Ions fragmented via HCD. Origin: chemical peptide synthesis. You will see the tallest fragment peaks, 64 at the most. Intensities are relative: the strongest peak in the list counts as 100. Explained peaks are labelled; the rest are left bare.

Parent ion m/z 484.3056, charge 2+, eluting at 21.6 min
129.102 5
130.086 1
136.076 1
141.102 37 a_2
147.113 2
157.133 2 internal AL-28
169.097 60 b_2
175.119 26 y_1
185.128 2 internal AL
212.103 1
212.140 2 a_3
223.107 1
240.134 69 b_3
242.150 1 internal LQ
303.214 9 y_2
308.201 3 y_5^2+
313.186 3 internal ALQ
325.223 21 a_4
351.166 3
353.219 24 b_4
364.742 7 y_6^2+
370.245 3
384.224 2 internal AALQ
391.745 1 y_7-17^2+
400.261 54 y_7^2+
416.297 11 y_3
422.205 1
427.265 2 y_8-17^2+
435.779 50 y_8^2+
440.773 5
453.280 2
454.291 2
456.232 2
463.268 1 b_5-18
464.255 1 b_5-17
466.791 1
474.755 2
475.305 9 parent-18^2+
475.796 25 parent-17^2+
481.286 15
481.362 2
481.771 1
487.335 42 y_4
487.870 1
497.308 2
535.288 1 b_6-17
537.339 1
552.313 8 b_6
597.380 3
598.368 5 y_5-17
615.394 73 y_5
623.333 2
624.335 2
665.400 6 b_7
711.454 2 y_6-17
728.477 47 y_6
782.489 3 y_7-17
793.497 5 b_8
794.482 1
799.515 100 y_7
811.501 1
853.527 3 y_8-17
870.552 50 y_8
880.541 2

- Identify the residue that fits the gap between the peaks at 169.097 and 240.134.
  Gap 71.037: alanine (A), residue mass 71.037.

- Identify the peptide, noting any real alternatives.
  PAALQALKR (prob. 99%)

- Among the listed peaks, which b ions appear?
  b2, b3, b4, b6, b7 and b8.